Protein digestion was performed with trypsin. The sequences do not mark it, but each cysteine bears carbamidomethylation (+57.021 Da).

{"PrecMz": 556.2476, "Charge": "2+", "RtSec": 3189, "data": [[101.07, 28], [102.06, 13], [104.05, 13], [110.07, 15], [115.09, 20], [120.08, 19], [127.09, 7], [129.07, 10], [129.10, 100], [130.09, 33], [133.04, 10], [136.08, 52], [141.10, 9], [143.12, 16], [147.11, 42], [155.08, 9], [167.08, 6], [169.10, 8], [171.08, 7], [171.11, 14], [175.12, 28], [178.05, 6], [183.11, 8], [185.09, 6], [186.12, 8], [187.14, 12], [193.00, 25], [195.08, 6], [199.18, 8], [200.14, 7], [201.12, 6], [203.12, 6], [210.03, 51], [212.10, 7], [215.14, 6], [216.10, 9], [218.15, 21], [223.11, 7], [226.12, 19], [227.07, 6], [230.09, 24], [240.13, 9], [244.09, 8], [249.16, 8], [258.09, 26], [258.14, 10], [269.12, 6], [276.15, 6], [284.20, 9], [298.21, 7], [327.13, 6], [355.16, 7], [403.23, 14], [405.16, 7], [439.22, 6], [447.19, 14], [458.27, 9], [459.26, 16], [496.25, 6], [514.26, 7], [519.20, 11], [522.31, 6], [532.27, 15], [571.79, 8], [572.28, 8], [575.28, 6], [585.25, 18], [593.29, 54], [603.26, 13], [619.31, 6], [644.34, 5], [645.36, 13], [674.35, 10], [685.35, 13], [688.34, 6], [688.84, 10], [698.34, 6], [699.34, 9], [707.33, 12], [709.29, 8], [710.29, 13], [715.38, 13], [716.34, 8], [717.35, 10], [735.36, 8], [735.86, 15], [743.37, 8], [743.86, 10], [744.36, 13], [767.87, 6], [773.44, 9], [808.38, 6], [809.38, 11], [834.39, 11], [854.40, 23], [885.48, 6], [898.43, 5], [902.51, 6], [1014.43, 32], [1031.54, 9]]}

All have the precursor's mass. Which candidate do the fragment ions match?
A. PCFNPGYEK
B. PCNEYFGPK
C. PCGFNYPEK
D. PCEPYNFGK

Answer A: PCFNPGYEK. Matched b and y ion counts: 11 for A, 4 for B, 5 for C and 4 for D.

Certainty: 99%
Explained peaks: 102.06 E immonium | 120.08 F immonium | 129.10 y1-H2O | 130.09 y1-NH3 | 133.04 C(cam) immonium | 136.08 Y immonium | 147.11 y1 | 230.09 a2 | 258.09 b2 | 258.14 y2-H2O | 269.12 int(NPG) | 276.15 y2 | 405.16 b3 | 439.22 y3 | 447.19 int(PGYE) | 496.25 y4 | 519.20 b4 | 575.28 y5-H2O | 593.29 y5 | 707.33 y6 | 854.40 y7 | 1014.43 y8